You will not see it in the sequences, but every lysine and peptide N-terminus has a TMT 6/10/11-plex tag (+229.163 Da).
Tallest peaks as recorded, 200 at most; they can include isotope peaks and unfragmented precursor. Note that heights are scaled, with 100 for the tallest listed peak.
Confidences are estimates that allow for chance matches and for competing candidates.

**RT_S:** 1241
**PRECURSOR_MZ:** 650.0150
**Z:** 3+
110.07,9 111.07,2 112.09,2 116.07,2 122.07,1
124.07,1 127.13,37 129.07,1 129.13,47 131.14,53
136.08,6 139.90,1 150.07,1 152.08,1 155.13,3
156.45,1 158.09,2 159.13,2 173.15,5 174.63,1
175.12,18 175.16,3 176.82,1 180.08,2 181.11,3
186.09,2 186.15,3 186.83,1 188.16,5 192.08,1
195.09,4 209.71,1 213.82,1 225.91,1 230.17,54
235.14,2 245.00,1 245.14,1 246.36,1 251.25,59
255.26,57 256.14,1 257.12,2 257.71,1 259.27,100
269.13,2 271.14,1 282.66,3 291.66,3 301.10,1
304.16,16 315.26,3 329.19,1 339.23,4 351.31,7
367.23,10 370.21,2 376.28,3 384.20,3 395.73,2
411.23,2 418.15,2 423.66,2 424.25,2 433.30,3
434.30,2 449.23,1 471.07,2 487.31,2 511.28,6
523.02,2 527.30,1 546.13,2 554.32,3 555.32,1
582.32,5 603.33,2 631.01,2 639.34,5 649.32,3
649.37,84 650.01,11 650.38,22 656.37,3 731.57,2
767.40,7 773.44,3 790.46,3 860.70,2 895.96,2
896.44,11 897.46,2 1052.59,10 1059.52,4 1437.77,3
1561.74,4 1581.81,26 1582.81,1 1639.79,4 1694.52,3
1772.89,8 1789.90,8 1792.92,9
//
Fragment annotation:
m/z 175.12: y1 +R
m/z 304.16: y2 +E
m/z 790.46: y4 +KE
m/z 395.73: y4++
m/z 1052.59: y6 +YV
m/z 1581.81: y12
m/z 367.23: b1 +H
m/z 424.25: b2 +G
m/z 511.28: b3 +S
m/z 256.14: b3++
m/z 582.32: b4 +A
m/z 291.66: b4++
m/z 639.34: b5 +G
m/z 767.40: b6 +Q
m/z 384.20: b6++
m/z 896.44: b7 +E
m/z 158.09: y1-NH3
m/z 773.44: y4-NH3
m/z 282.66: b4-H2O++
m/z 339.23: a1
m/z 554.32: a4
m/z 650.01: parent+++
m/z 257.12: int(AGQ)
m/z 110.07: imm H
m/z 112.09: imm R-NH3
m/z 136.08: imm Y
m/z 230.17: whole tag
m/z 127.13: reporter ion
m/z 129.13: reporter ion
m/z 131.14: reporter ion
m/z 1582.81: y12 isotope
Candidates:
- HGSAGQEYVKEER - 99%
Modified residues: only the fixed ones; Formula: C78[13C]8H136N22[15N]2O27; Precursor mass error: +0.8 ppm; Share of listed intensity explained: 43%; Bonds covered: 10 of 12; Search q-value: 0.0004; Measured neutral mass: 1947.023 Da; Stretches of unproven order: Y8-V9, K10-E11

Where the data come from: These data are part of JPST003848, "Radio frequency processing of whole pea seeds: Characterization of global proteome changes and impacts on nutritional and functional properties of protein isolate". The sample is from Lathyrus oleraceus subsp. oleraceus. Experimental condition: material: seed protein isolate. The proteins underwent trypsin digestion. Run on Q Exactive.